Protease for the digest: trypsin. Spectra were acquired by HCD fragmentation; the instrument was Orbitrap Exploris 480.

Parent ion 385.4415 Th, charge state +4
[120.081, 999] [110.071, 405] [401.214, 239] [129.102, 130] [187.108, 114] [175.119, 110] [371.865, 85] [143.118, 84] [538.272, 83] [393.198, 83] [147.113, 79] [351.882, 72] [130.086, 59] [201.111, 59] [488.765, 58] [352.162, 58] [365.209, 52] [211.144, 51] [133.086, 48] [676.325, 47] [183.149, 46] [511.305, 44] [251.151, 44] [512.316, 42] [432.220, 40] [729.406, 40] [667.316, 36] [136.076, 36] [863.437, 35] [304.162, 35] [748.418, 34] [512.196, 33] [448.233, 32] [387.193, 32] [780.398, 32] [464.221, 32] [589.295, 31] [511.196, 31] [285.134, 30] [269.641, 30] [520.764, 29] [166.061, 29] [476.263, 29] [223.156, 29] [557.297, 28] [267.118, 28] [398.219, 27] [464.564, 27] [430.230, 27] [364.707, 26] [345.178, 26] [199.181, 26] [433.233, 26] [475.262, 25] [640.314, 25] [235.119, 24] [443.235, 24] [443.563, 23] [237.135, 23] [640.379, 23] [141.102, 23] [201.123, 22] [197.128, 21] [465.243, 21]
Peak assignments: 175.119: y1 +R, 304.162: y2 +E, 401.214: y3 +P, 201.111: y3(2+), 538.272: y4 +H, 269.641: y4(2+), 667.316: y5 +E, 780.398: y6 +I, 464.221: y7(2+) +M[+15.9949], 520.764: y8(2+) +L, 589.295: y9(2+) +H, 393.198: y9(3+), 464.564: y11(3+) +DV, 863.437: y7-CH4SO, 432.220: y7-CH4SO(2+), 488.765: y8-CH4SO(2+), 557.297: y9-CH4SO(2+), 223.156: int(HL-CO), 235.119: int(HP), 237.135: int(VH), 251.151: int(HL), 352.162: int(DVH), 465.243: int(DVHL), 110.071: immonium H, 120.081: immonium F
Candidate sequences:
* FDVHLM[+15.9949]IEHPER (almost certain, 99%)
Chemical formula: C68H103N19O20S
Calculated monoisotopic mass: 1537.7347 Da
Mass error: +1.4 ppm
Backbone bonds with an ion: 10 of 11
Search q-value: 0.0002
Precursor neutral mass: 1537.737 Da